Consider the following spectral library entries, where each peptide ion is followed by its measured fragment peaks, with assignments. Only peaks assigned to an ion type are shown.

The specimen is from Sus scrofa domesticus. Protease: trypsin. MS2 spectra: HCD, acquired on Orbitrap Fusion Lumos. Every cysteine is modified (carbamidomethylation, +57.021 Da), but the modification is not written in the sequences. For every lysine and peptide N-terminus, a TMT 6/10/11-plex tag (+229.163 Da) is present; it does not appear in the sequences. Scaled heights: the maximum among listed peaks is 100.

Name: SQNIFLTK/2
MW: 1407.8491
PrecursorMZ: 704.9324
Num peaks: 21
120.081 6 immonium F
230.170 100 cleaved tag
289.207 8 a1
317.202 14 b1
376.276 34 y1
417.266 8 a2
445.261 16 b2
477.323 21 y2
531.309 12 a3
559.304 49 b3
590.407 15 y3
644.393 20 a4
672.387 28 b4
737.475 21 y4
791.461 6 a5
819.455 27 b5
850.559 4 y5
904.544 4 a6
932.539 12 b6
964.600 4 y6
1033.584 3 b7
Match confidence: 0.99

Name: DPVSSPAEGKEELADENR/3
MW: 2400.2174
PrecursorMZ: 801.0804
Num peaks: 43
158.092 6 y1-NH3
169.097 4 int(PA)
169.133 23 int(PV-CO)
175.119 23 y1
197.128 10 int(PV)
230.170 64 cleaved tag
266.149 4 int(PVS-H2O)
272.135 15 y2-NH3
284.160 7 int(PVS)
289.162 42 y2
298.139 5 int(PAE)
345.197 100 b1
400.194 6 y3-H2O
401.178 7 y3-NH3
418.204 51 y3
442.250 17 b2
513.323 16 a3
516.204 4 y4-NH3
533.231 7 y4
541.318 15 b3
544.330 5 int(EGK)
600.355 5 a4
604.268 8 y5
610.340 11 b4-H2O
628.350 16 b4
673.373 7 int(EGKE)
687.387 8 a5
695.362 12 y10^2
697.371 10 b5-H2O
715.382 15 b5
717.352 15 y6
841.462 4 int(PAEGKE)
842.943 8 b12^2
843.928 12 y13^2
846.394 9 y7
883.471 4 b7
887.444 5 y14^2
930.960 6 y15^2
975.437 8 y8
1012.513 4 b8
1029.020 12 y17^2
1389.713 4 y10
1686.840 5 y13
Match confidence: 0.99

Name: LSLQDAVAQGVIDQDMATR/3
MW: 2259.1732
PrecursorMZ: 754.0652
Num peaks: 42
158.092 5 y1-NH3
175.119 18 y1
186.087 5 int(QG)
200.103 7 int(AQ)
230.170 27 cleaved tag
244.093 15 int(QD)
257.124 6 int(AQG)
259.140 4 y2-NH3
276.166 4 y2
285.155 4 int(QGV)
315.259 4 a1
343.254 11 b1
347.204 6 y3
357.177 3 int(LQD)
359.120 8 int(DQD)
412.276 4 b2-H2O
430.287 22 b2
472.204 3 int(IDQD)
478.244 34 y4
515.376 5 a3
525.361 4 b3-H2O
543.371 32 b3
593.271 6 y5
671.429 14 b4
703.319 3 y6-H2O
704.303 7 y6-NH3
721.329 35 y6
769.430 3 b5-NH3
786.456 100 b5
829.498 6 a6
836.356 23 y7
857.493 77 b6
928.567 6 a7
949.440 28 y8
956.561 23 b7
1027.598 10 b8
1048.508 8 y9
1105.530 27 y10
1212.679 3 b10
1216.562 7 y11-NH3
1233.588 4 y11
1304.625 8 y12
Match confidence: 0.99